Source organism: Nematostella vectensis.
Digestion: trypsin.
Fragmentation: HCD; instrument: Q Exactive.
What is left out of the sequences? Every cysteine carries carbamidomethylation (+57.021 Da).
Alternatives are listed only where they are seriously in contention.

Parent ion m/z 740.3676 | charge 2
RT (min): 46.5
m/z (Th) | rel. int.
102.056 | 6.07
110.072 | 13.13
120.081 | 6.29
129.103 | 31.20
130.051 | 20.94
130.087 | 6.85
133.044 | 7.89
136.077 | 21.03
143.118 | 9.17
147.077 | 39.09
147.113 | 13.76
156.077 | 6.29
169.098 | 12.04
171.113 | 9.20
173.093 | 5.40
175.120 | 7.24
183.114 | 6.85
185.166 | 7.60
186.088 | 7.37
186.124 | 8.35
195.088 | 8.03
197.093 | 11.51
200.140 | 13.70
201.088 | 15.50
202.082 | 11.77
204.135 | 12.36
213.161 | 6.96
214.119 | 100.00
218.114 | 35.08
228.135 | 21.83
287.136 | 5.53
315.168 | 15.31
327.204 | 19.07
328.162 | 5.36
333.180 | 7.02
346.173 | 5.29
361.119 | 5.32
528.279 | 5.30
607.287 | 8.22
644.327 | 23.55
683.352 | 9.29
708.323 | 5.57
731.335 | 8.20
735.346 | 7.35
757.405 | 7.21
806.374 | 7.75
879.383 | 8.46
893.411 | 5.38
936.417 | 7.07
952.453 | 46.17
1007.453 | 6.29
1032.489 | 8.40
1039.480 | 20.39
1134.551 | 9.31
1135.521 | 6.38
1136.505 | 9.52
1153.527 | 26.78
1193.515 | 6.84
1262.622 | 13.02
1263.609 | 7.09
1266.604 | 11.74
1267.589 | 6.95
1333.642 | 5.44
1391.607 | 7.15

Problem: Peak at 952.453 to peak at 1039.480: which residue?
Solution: The separation is 87.027, consistent with serine (S) at residue mass 87.032.

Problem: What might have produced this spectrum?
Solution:
#1 VNLNSPSDHGLQAQ, probability 99%

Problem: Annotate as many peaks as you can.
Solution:
- immonium H, 110.072
- y1-NH3, 130.051
- int. GL-CO, 143.118
- y1, 147.077
- int. GL, 171.113
- a2, 186.124
- int. HG, 195.088
- b2-NH3, 197.093
- int. NL-CO, 200.140
- y2-NH3, 201.088
- int. NS, 202.082
- b2, 214.119
- y2, 218.114
- int. NL, 228.135
- int. LNS, 315.168
- b3, 327.204
- y3-H2O, 328.162
- y3, 346.173
- b5, 528.279
- int. PSDHGL, 607.287
- y9, 952.453
- y10, 1039.480
- b11, 1134.551
- y11-H2O, 1135.521
- y11-NH3, 1136.505
- y11, 1153.527
- b12, 1262.622
- y12, 1266.604
- b13, 1333.642